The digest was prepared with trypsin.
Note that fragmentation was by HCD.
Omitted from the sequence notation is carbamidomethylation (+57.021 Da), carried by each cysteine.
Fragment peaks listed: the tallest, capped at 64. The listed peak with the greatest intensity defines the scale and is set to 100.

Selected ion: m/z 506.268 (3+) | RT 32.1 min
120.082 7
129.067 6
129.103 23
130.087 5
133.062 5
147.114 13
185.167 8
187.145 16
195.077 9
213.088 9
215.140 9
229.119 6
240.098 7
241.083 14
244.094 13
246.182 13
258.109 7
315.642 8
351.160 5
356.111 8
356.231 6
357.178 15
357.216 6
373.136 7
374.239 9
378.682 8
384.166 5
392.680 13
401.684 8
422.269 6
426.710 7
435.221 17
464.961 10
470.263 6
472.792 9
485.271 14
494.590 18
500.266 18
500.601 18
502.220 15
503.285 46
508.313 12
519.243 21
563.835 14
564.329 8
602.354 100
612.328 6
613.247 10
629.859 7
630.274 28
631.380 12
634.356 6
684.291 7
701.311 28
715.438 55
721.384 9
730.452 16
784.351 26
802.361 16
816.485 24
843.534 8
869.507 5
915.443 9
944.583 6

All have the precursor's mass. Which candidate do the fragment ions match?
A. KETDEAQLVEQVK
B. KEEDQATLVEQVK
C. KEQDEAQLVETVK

Answer: B
Counting the matched b and y ions gives 9 for A, 15 for B and 7 for C.

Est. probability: 99%
Identified fragments: y1 at 147.114; y2 at 246.182; y3 at 374.239; y4 at 503.285; y5 at 602.354; y6 at 715.438; y7 at 816.485; b4 at 502.220; b5 at 630.274; b5 2+ at 315.642; b6 at 701.311; b6 2+ at 351.160; b7 at 802.361; b7 2+ at 401.684; b8 at 915.443; y1-H2O at 129.103; y1-NH3 at 130.087; y3-H2O at 356.231; y3-NH3 at 357.216; y4-H2O at 485.271; y8-H2O at 869.507; b5-NH3 at 613.247; b6-NH3 at 684.291; b7-H2O at 784.351; b7-H2O 2+ at 392.680; precursor-H2O 3+ at 500.266; TL-CO internal at 187.145; TL internal at 215.140; VE internal at 229.119; EQ-H2O internal at 240.098; DQ internal at 244.094; EQ internal at 258.109; VEQ internal at 357.178; EDQ internal at 373.136; LVEQ internal at 470.263; precursor-H2O 3+ M+1 at 500.601